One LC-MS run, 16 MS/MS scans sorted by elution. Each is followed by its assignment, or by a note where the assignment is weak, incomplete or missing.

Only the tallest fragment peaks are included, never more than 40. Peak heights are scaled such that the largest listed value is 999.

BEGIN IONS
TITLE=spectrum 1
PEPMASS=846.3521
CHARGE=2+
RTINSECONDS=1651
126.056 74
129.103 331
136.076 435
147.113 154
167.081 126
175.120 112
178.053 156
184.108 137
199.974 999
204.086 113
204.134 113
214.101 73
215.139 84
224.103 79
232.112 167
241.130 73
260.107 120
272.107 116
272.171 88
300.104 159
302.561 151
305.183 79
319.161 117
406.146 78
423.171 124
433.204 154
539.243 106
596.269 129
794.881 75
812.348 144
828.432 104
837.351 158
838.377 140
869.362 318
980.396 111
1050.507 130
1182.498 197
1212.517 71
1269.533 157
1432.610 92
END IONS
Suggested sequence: QMYSGQQGSEYND[Carbamidomethyl]K
How sure: 75%
Precursor neutral mass: 1690.690 Da
Identified fragments: 147.11 (y1 +K), 319.16 (y2 +D[Carbamidomethyl]), 433.20 (y3 +N), 596.27 (y4 +Y), 812.35 (y6 +SE), 869.36 (y7 +G), 1182.50 (y10 +GQQ), 1269.53 (y11 +S), 1432.61 (y12 +Y), 260.11 (b2 +QM), 423.17 (b3 +Y), 129.10 (y1-H2O), 980.40 (y8-NH3), 406.15 (b3-NH3), 232.11 (a2), 837.35 (parent-H2O(2+)), 136.08 (imm. Y)

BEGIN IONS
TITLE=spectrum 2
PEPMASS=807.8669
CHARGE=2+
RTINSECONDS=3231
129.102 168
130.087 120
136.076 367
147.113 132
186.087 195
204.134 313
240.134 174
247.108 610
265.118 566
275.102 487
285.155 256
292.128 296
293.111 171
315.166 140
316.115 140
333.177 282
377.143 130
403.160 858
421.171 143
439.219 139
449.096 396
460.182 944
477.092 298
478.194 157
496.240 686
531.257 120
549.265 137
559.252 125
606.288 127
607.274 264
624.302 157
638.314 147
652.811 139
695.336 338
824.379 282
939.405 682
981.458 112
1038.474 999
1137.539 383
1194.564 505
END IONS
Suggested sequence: EYQGVVDEAQYE[Carbamidomethyl]K
How sure: 75%
Precursor neutral mass: 1613.719 Da
Identified fragments: 147.11 (y1 +K), 333.18 (y2 +E[Carbamidomethyl]), 496.24 (y3 +Y), 624.30 (y4 +Q), 695.34 (y5 +A), 824.38 (y6 +E), 939.41 (y7 +D), 1038.47 (y8 +V), 1137.54 (y9 +V), 1194.56 (y10 +G), 293.11 (b2 +EY), 421.17 (b3 +Q), 478.19 (b4 +G), 129.10 (y1-H2O), 130.09 (y1-NH3), 315.17 (y2-H2O), 606.29 (y4-H2O), 607.27 (y4-NH3), 652.81 (y11-H2O(2+)), 275.10 (b2-H2O), 403.16 (b3-H2O), 460.18 (b4-H2O), 559.25 (b5-H2O), 265.12 (a2), 186.09 (internal-QG), 285.16 (internal-QGV), 292.13 (internal-YQ), 316.12 (internal-DEA), 136.08 (imm. Y)

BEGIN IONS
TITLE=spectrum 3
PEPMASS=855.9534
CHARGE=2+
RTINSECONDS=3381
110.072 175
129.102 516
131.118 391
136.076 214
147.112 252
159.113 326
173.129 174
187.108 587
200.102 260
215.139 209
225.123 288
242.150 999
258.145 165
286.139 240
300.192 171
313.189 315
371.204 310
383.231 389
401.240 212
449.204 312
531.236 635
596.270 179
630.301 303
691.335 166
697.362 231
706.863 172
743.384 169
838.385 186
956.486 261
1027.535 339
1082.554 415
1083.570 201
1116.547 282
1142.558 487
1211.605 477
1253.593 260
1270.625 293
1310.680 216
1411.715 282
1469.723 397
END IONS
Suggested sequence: SVITVEGNTLH[Carbamidomethyl]EVQK
How sure: 50%
Could also be: SVITVEGNTLHE[Carbamidomethyl]VQK (prob. 25%)
The peaks do not settle the modification site.
Precursor neutral mass: 1709.892 Da
Identified fragments (first sequence): 147.11 (y1 +K), 697.36 (y5), 1082.55 (y9), 1211.61 (y10 +E), 1310.68 (y11 +V), 1411.72 (y12 +T), 187.11 (b2 +SV), 300.19 (b3 +I), 401.24 (b4 +T), 129.10 (y1-H2O), 258.15 (y2-NH3), 383.23 (b4-H2O), 159.11 (a2), 286.14 (internal-VEG), 110.07 (imm. H)

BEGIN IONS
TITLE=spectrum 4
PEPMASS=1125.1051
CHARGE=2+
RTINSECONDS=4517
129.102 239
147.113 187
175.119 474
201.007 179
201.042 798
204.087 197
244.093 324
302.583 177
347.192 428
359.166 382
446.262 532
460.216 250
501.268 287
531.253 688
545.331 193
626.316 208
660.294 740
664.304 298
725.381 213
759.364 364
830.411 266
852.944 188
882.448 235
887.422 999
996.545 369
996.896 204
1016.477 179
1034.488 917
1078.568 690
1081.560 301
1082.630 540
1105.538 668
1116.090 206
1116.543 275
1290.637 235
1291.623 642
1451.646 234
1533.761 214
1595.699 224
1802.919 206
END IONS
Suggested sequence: SSGAYIFRPVPDKDAVVVAEK selected as M+1
How sure: 90%
Source protein: Alpha-mannosidase (GEV33_008853, A0A8J6L9T2) | Position in protein: 633-653 | Organism: Tenebrio molitor | Precursor neutral mass: 2248.196 Da (M+1 peak)
Identified fragments: 147.11 (y1 +K), 347.19 (y3 +AE), 446.26 (y4 +V), 545.33 (y5 +V), 882.45 (b8), 1078.57 (b10 +PV), 1290.64 (b12 +PD), 1533.76 (b14 +KD), 1802.92 (b17 +AVV), 129.10 (y1-H2O), 1116.09 (parent-NH3(2+)), 626.32 (internal-PDKDAV)

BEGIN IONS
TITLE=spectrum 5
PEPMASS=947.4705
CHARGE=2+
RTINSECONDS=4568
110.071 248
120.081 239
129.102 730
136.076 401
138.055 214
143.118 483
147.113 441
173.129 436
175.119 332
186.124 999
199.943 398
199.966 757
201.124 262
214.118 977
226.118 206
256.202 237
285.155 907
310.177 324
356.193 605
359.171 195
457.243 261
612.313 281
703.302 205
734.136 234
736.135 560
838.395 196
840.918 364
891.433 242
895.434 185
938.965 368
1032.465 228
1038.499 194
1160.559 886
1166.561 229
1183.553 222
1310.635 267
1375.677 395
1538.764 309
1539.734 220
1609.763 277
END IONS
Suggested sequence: NVAAYSKPEVVEQFYK with a sodium ion in place of a proton (+21.982 Da) (unlocalised)
How sure: 90%
Precursor neutral mass: 1892.926 Da
Identified fragments: 147.11 (y1 +K), 310.18 (y2 +Y), 457.24 (y3 +F), 1160.56 (y9), 1375.68 (y11 +SK), 1538.76 (y12 +Y), 840.92 (y14(2+) +AA), 214.12 (b2 +NV), 285.16 (b3 +A), 356.19 (b4 +A), 129.10 (y1-H2O), 186.12 (a2), 938.97 (parent-NH3(2+)), 120.08 (imm. F), 136.08 (imm. Y)

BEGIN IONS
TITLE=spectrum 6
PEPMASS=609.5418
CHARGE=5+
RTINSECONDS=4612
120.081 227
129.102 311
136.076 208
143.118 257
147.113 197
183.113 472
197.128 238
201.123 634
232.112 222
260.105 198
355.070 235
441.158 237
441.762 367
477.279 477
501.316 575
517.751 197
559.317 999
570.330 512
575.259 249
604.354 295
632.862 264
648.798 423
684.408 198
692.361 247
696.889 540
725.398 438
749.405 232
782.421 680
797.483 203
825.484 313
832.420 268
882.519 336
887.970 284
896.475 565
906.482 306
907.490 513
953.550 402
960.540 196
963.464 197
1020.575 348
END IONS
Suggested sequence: [Carbamidomethyl]-RVVISRPTGPSGQGNLDISVAGPNIPTKR
How sure: 35%
Precursor neutral mass: 3042.673 Da
Identified fragments: 501.32 (y4), 825.48 (y7 +PNI), 882.52 (y8 +G), 441.76 (y8(2+)), 953.55 (y9 +A), 477.28 (y9(2+)), 570.33 (y11(2+) +SV), 604.35 (b11(2+)), 632.86 (b12(2+) +G), 696.89 (b13(2+) +Q), 725.40 (b14(2+) +G), 782.42 (b15(2+) +N), 896.48 (b17(2+) +LD), 887.97 (b17-NH3(2+)), 183.11 (internal-IS-H2O), 201.12 (internal-IS)

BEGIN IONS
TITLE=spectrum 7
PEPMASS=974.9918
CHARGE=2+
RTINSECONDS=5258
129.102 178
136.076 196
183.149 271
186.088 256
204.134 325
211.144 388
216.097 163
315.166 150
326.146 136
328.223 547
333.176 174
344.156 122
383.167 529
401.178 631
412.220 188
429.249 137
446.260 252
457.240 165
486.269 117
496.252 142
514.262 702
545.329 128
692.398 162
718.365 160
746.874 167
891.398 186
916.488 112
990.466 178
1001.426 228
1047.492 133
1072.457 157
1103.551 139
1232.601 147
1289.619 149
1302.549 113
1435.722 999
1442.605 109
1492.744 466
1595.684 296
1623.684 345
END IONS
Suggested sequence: [Carbamidomethyl]-AGTNLPTSYASHFVLEGK
How sure: 70%
Precursor neutral mass: 1947.969 Da
Identified fragments: 204.13 (y2 +GK), 333.18 (y3 +E), 446.26 (y4 +L), 545.33 (y5 +V), 692.40 (y6 +F), 916.49 (y8 +SH), 1435.72 (y13), 718.37 (y13(2+)), 186.09 (b2 +[Carbamidomethyl]-AG), 401.18 (b4 +TN), 514.26 (b5 +L), 129.10 (y1-H2O), 315.17 (y3-H2O), 383.17 (b4-H2O), 496.25 (b5-H2O), 486.27 (a5), 183.15 (internal-LP-CO), 211.14 (internal-LP), 216.10 (internal-TN), 136.08 (imm. Y)

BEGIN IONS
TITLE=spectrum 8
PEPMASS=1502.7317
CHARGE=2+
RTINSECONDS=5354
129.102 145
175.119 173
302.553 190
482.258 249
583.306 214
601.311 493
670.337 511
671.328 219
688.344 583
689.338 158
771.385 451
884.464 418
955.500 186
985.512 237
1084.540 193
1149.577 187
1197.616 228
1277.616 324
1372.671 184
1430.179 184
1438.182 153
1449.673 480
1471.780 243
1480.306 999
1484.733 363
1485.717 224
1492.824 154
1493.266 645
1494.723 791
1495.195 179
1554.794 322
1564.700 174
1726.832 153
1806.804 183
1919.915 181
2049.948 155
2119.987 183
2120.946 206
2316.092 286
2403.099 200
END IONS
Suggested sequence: KMGNAVSPVAELNKDGDEYTLTSTSTFK selected as M+1
How sure: 99%
Source protein: Fatty acid-binding protein, muscle (GEV33_010106, A0A8J6HDJ3) | Position in protein: 34-61 | Organism: Tenebrio molitor | Precursor neutral mass: 3003.449 Da (M+1 peak)
Identified fragments: 482.26 (y4), 583.31 (y5 +T), 670.34 (y6 +S), 771.39 (y7 +T), 985.51 (y9 +TL), 1277.62 (y11 +EY), 1449.67 (y13 +GD), 1564.70 (y14 +D), 1806.80 (y16 +NK), 1919.92 (y17 +L), 2316.09 (y21), 1372.67 (y26(2+)), 1438.18 (y27(2+) +M), 601.31 (b6), 688.34 (b7 +S), 884.46 (b9 +PV), 955.50 (b10 +A), 1084.54 (b11 +E), 1197.62 (b12 +L), 1554.79 (b15 +NKD), 1726.83 (b17 +GD), 2119.99 (b20 +EYT), 129.10 (y1-H2O)

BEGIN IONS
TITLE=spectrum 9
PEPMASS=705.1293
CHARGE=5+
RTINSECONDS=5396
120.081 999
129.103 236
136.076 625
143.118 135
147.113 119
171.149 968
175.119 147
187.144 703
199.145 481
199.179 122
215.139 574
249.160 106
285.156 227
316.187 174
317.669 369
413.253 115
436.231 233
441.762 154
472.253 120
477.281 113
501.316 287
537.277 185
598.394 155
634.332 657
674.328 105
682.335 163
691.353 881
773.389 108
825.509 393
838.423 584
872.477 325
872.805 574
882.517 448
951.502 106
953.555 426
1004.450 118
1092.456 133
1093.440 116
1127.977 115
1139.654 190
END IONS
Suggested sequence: TLTPGSHAEHEGKPYC[Carbamidomethyl]NQPC[Carbamidomethyl]YAALFGPTGFGR selected as M+1
How sure: 90%
Precursor neutral mass: 3520.610 Da (M+1 peak)
Identified fragments: 175.12 (y1 +R), 436.23 (y4 +GFG), 537.28 (y5 +T), 634.33 (y6 +P), 317.67 (y6(2+)), 691.35 (y7 +G), 838.42 (y8 +F), 951.50 (y9 +L), 215.14 (b2 +TL), 316.19 (b3 +T), 1004.45 (b18(2+)), 674.33 (y7-NH3), 187.14 (a2), 120.08 (imm. F), 136.08 (imm. Y)

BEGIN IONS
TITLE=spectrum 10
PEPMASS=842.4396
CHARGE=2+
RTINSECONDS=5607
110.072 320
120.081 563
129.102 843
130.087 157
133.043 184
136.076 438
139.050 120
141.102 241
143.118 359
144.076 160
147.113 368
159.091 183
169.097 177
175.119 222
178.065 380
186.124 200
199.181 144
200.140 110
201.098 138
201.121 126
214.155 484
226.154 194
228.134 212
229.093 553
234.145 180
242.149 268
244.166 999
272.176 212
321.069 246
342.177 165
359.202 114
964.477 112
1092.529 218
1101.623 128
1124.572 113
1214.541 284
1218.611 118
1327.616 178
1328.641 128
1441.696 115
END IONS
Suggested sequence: [Carbamidomethyl]-ALGNFHSLSDDILPK
How sure: 30%
Precursor neutral mass: 1682.865 Da
Identified fragments: 147.11 (y1 +K), 244.17 (y2 +P), 242.15 (b2 +[Carbamidomethyl]-AL), 1214.54 (b11), 1327.62 (b12 +I), 129.10 (y1-H2O), 130.09 (y1-NH3), 226.15 (y2-H2O), 214.16 (a2), 110.07 (imm. H), 120.08 (imm. F)

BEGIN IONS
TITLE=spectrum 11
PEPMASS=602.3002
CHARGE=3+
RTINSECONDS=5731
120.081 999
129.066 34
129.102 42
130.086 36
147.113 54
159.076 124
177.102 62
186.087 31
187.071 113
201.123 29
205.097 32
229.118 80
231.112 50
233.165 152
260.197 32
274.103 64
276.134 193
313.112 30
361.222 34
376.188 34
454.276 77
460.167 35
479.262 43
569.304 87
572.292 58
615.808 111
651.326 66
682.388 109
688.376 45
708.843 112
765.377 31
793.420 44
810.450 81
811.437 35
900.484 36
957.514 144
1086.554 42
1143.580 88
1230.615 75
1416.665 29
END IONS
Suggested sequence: AGFIDASGEFQLDH[Carbamidomethyl]IK
How sure: 75%
Precursor neutral mass: 1803.879 Da
Identified fragments: 147.11 (y1 +K), 260.20 (y2 +I), 454.28 (y3 +H[Carbamidomethyl]), 569.30 (y4 +D), 682.39 (y5 +L), 810.45 (y6 +Q), 957.51 (y7 +F), 479.26 (y7(2+)), 1086.55 (y8 +E), 1143.58 (y9 +G), 572.29 (y9(2+)), 1230.62 (y10 +S), 615.81 (y10(2+)), 651.33 (y11(2+) +A), 1416.67 (y12 +D), 708.84 (y12(2+)), 765.38 (y13(2+) +I), 129.07 (b2 +AG), 276.13 (b3 +F), 129.10 (y1-H2O), 130.09 (y1-NH3), 793.42 (y6-NH3), 159.08 (internal-AS), 177.10 (internal-GF-CO), 187.07 (internal-DA), 201.12 (internal-ID-CO), 205.10 (internal-GF), 229.12 (internal-ID), 274.10 (internal-DAS), 376.19 (internal-FID), 120.08 (imm. F)

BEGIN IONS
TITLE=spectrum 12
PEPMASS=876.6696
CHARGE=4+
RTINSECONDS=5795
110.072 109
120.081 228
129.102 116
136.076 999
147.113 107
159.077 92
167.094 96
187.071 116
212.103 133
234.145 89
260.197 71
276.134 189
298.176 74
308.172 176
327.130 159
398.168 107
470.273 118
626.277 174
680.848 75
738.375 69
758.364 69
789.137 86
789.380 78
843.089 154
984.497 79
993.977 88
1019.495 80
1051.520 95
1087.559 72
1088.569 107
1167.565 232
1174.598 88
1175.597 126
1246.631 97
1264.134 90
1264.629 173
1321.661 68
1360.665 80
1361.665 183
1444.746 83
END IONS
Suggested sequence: DAYPNDALDPINRPTFWPHNPEEQVDHVSK selected as M+2
How sure: 90%
Source protein: ATP synthase subunit d, mitochondrial (GEV33_005226, A0A8J6LE00) | Position in protein: 138-167 | Organism: Tenebrio molitor | Precursor neutral mass: 3502.649 Da (M+2 peak)
Identified fragments: 147.11 (y1 +K), 234.15 (y2 +S), 470.27 (y4 +HV), 1167.57 (y10), 758.36 (y13(2+) +PHN), 1264.13 (y21(2+)), 843.09 (y21(3+)), 1051.52 (y27(3+)), 187.07 (b2 +DA), 993.98 (b17(2+)), 129.10 (y1-H2O), 159.08 (a2), 212.10 (internal-PN), 327.13 (internal-PND), 398.17 (internal-PNDA), 626.28 (internal-PNDALD), 110.07 (imm. H), 120.08 (imm. F), 136.08 (imm. Y), 1264.63 (y21(2+) 13C)

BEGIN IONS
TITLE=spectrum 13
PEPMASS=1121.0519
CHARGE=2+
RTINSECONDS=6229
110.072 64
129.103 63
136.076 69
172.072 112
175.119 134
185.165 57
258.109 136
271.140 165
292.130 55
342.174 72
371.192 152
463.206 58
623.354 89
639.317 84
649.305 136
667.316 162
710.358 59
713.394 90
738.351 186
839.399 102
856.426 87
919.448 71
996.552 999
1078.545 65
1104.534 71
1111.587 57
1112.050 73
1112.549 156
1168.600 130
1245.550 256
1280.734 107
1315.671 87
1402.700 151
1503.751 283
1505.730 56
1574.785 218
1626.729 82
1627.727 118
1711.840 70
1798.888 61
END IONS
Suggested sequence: [Carbamidomethyl]-GGVATSHATSFGDPYLSTLFR
How sure: 70%
Precursor neutral mass: 2240.089 Da
Identified fragments: 175.12 (y1 +R), 623.35 (y5), 996.55 (y8 +PYL), 1111.59 (y9 +D), 1168.60 (y10 +G), 1315.67 (y11 +F), 1402.70 (y12 +S), 1503.75 (y13 +T), 1574.79 (y14 +A), 1711.84 (y15 +H), 856.43 (y15(2+)), 1798.89 (y16 +S), 172.07 (b2 +[Carbamidomethyl]-GG), 271.14 (b3 +V), 342.17 (b4 +A), 667.32 (b7 +TSH), 738.35 (b8 +A), 839.40 (b9 +T), 1245.55 (b13), 649.31 (b7-H2O), 639.32 (a7), 710.36 (a8), 1112.05 (parent-H2O(2+)), 292.13 (internal-SFG), 110.07 (imm. H), 136.08 (imm. Y), 1112.55 (parent-H2O(2+) 13C)

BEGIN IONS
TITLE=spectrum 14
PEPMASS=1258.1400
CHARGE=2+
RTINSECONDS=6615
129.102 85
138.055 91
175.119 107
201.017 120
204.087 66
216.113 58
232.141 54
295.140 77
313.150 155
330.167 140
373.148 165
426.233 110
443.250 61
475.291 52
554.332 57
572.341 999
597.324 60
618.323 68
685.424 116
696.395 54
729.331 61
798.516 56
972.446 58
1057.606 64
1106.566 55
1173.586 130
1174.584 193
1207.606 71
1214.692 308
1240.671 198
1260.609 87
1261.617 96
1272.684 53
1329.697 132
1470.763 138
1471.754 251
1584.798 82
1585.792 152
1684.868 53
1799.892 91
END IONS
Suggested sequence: TDLLATVDVN[Deamidated]PLSPTYC[Carbamidomethyl]QVIHR selected as M+2
How sure: 85%
Could also be: TDLLATVDVNPLSPTYC[Carbamidomethyl]Q[Deamidated]VIHR selected as M+2 (prob. 5%)
Source protein: Uncharacterized protein (GEV33_010743, A0A8J6L5V1) | Position in protein: 251-272 | Organism: Tenebrio molitor | Precursor neutral mass: 2514.265 Da (M+2 peak)
Identified fragments (first sequence): 175.12 (y1 +R), 1173.59 (y9), 1260.61 (y10 +S), 1470.76 (y12 +PL), 1585.79 (y13 +N[Deamidated]), 1684.87 (y14 +V), 1799.89 (y15 +D), 330.17 (b3 +TDL), 443.25 (b4 +L), 597.32 (b6-H2O), 696.40 (b7-H2O), 1174.58 (y9 13C), 1261.62 (y10 13C), 1471.75 (y12 13C)

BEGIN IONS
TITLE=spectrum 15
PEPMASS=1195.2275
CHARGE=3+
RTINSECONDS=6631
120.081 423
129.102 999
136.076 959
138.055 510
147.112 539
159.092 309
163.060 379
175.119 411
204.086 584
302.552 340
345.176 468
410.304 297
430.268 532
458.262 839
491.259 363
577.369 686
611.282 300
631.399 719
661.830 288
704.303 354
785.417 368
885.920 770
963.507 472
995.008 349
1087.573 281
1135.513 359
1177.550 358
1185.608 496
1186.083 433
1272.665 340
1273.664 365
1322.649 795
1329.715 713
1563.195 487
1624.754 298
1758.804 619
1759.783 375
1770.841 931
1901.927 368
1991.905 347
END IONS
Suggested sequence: KTDIPMVGTGSQYVDGYPMGYPFDRPVYWDK selected as M+1
How sure: 90%
Precursor neutral mass: 3582.661 Da (M+1 peak)
Identified fragments: 147.11 (y1 +K), 611.28 (y4 +YWD), 963.51 (y7 +RPV), 1322.65 (y10 +PFD), 661.83 (y10(2+)), 1770.84 (y14), 885.92 (y14(2+)), 1563.20 (y27(2+)), 345.18 (b3 +KTD), 458.26 (b4 +I), 785.42 (b7 +PMV), 129.10 (y1-H2O), 430.27 (a4), 120.08 (imm. F), 136.08 (imm. Y), 159.09 (imm. W)

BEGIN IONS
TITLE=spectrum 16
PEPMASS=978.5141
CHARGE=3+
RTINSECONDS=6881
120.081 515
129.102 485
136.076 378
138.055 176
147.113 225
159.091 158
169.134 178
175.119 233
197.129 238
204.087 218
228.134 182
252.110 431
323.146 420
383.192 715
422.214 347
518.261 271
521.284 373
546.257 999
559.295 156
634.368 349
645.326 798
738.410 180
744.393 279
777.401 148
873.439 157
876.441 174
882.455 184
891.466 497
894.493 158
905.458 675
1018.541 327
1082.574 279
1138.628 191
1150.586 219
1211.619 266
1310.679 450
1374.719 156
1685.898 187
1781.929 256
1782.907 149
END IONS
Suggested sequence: NHAVVLPDADKSPTIDQLIGAAFGAAGQR selected as M+1
How sure: 90%
Source protein: Probable methylmalonate-semialdehyde/malonate-semialdehyde dehydrogenase [acylating], mitochondrial (GEV33_009375, A0A8J6H7I0) | Position in protein: 596-624 | Organism: Tenebrio molitor | Precursor neutral mass: 2932.520 Da (M+1 peak)
Identified fragments: 175.12 (y1 +R), 559.30 (y6), 777.40 (y8 +AF), 905.46 (y10 +GA), 1018.54 (y11 +I), 1374.72 (y14 +DQL), 1685.90 (y17 +PTI), 252.11 (b2 +NH), 323.15 (b3 +A), 422.21 (b4 +V), 521.28 (b5 +V), 634.37 (b6 +L), 120.08 (imm. F)

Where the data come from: Derived from Tenebrio molitor. The sample: material: ovary; time: 1 days post-eclosion. Protein digestion was performed with trypsin. The measurements used Q Exactive HF as the mass spectrometer and HCD for fragmentation.